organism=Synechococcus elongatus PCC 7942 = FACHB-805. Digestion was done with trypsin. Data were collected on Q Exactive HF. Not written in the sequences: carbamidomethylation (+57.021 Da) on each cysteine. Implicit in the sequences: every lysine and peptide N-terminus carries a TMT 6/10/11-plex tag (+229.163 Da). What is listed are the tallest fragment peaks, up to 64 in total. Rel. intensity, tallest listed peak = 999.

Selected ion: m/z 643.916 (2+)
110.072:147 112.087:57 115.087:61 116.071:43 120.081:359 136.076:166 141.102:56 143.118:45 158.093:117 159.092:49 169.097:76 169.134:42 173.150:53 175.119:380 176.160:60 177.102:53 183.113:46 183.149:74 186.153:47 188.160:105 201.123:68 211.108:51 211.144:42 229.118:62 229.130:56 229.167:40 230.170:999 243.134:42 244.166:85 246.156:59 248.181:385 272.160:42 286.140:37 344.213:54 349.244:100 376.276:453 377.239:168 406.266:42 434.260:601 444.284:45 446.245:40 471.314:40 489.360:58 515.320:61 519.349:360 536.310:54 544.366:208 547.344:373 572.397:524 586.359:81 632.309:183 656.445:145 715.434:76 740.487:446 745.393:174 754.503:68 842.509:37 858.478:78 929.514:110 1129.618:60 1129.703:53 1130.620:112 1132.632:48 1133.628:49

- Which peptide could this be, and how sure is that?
  FGIPAPVK - 98%

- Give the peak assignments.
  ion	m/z
imm(F)	120.08
whole tag	230.17
a(1)	349.24
y(1)	376.28
b(1)	377.24
a(2)	406.27
b(2)	434.26
a(3)	519.35
b(3)	547.34
y(3)	572.40
b(5)	715.43
y(5)	740.49
Probable co-eluting peptide: SEADLLAIAR/2 at m/z 644.38, with y(1) 175.12, y(2) 246.16, b(2) 446.25, b(4) 632.31, y(6) 656.45, b(5) 745.39, y(8) 842.51, b(6) 858.48, b(7) 929.51